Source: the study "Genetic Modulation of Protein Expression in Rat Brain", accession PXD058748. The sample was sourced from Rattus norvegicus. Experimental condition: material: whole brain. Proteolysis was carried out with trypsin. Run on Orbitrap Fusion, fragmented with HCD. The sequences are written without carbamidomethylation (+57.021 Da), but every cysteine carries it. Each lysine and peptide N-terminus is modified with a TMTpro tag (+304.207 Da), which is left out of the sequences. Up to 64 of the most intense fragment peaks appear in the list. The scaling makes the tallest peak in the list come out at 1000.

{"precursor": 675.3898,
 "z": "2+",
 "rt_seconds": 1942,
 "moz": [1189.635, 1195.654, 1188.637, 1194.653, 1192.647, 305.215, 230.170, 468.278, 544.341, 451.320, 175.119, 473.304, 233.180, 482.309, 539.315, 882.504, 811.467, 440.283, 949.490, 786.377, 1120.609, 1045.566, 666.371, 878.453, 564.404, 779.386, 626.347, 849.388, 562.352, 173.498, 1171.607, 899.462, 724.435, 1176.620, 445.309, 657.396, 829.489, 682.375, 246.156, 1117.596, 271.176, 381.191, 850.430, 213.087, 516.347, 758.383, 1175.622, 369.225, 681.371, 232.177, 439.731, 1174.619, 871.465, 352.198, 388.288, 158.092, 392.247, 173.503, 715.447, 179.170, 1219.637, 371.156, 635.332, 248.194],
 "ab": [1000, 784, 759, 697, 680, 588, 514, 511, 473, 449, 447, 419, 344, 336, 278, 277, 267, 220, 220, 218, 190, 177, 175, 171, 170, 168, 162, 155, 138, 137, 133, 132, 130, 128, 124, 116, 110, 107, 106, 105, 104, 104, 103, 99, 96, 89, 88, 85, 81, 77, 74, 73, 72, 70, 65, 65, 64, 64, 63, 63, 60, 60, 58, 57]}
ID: SENSGVAILR, probability 90%
Molecular formula: C51[13C]7H101N15[15N]2O19
Theoretical neutral mass: 1348.7635 Da
Precursor error: +1.1 ppm
Bonds covered: 7 of 9
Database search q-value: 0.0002
From protein: FERM and PDZ domain-containing protein 4 (Frmpd4, A0A8I6ALA6)
Location: 886-895
Taxon: Rattus norvegicus
Measured neutral mass: 1348.765 Da
Residues the ladder does not order: S4-G5
Peak labels:
305.215	cleaved tag
175.119	y1
949.490	b7
878.453	b6
779.386	b5
829.489	y8
271.176	y2-NH3
158.092	y1-NH3
392.247	b1
715.447	y7
635.332	b3